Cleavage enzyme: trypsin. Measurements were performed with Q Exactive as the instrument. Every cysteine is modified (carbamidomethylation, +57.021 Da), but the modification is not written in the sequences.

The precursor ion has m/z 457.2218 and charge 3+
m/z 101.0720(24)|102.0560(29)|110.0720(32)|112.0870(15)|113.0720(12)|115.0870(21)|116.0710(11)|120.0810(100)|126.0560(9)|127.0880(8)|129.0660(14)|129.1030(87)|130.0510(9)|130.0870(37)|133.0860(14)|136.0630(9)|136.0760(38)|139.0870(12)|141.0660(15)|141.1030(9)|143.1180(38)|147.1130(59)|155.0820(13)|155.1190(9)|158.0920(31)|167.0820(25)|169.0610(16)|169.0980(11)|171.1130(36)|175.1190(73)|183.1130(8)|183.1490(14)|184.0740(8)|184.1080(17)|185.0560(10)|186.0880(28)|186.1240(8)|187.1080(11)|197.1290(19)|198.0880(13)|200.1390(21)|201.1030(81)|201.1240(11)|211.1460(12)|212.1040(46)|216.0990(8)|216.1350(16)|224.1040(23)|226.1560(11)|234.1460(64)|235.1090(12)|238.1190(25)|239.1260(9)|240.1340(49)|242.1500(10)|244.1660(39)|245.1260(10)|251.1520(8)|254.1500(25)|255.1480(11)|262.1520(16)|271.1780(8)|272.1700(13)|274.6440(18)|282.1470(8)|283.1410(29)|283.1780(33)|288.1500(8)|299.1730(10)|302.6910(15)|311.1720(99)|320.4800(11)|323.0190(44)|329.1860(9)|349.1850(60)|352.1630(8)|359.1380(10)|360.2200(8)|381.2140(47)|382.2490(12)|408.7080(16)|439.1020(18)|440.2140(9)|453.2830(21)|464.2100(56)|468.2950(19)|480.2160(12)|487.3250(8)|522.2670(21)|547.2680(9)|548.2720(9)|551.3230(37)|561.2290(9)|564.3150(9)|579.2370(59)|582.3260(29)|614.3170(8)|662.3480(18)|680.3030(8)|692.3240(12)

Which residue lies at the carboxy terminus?
Lysine (K)

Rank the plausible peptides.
{"VAS[Phospho]APNAQGLFSK": "99%"}

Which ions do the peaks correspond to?
y1 at 147.1130 | y2 at 234.1460 | y3 at 381.2140 | y5 at 551.3230 | b2 at 171.1130 | y1-H2O at 129.1030 | y1-NH3 at 130.0870 | y2-H2O at 216.1350 | y6-NH3 at 662.3480 | b3-H3PO4 at 240.1340 | b4-H3PO4 at 311.1720 | b6-H3PO4 at 522.2670 | a2 at 143.1180 | internal APN at 283.1410 | internal QGL at 299.1730 | imm. Q at 101.0720 | imm. F at 120.0810

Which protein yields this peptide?
Serine/threonine-protein kinase nrc-2 (nrc-2, O42626), residues 145 to 157.

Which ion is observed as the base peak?
The peak at m/z 120.0810 is assigned to imm. F, which represents the immonium ion of phenylalanine.

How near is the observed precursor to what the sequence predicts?
The deviation from the calculated m/z of 457.2219 is -0.2 ppm.

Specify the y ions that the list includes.
y1, y2, y3 and y5.